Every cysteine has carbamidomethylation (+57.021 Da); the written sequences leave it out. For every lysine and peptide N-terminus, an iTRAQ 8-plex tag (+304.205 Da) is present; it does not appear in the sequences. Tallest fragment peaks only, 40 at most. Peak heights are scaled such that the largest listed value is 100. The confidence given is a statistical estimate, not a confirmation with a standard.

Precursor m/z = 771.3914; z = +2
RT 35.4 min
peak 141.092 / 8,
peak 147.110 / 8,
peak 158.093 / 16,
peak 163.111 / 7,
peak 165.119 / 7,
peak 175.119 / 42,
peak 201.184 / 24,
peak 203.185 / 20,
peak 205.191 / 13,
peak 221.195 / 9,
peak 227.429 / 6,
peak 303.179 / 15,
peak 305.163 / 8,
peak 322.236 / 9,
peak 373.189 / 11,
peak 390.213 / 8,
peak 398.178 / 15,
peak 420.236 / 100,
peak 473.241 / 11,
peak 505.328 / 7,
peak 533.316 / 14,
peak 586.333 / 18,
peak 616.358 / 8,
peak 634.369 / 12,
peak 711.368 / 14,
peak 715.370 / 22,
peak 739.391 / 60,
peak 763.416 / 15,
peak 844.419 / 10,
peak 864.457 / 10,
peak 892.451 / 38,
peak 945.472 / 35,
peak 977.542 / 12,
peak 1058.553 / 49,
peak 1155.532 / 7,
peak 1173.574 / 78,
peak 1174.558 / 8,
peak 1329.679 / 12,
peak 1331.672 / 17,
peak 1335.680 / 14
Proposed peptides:
1) DITEEIM(ox)SGAR: 0.99
Theoretical neutral mass: 1540.7710 Da
Precursor mass error: -1.8 ppm
Matched intensity: 57%
Bond coverage: 8 of 10
Protein: Eukaryotic translation initiation factor 4 gamma 1 (EIF4G1, A0A8C2QZP6)
Position in protein: 198-208
Organism: Capra hircus
Observed mass: 1540.768 Da
Order not shown by the fragments: I6-M7, G9-A10
Identified fragments:
420.236 b1
739.391 p-CH4SO(2+)
1058.553 y10-CH4SO
175.119 y1
892.451 b5
715.370 y7-CH4SO
586.333 y6-CH4SO
158.093 y1-NH3
303.179 y3
763.416 b4
533.316 b2
634.369 b3
373.189 y4-NH3
864.457 a5
844.419 y8-CH4SO
390.213 y4
616.358 b3-H2O
505.328 a2

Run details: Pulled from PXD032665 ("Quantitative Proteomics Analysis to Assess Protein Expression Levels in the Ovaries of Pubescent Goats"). The sample was prepared from Capra hircus. Sample conditions: strain: Anhui white goat; material: ovary; itraq mix: prepubertal and pubertal ovaries. Digestion enzyme: trypsin. Acquired on Q Exactive HF.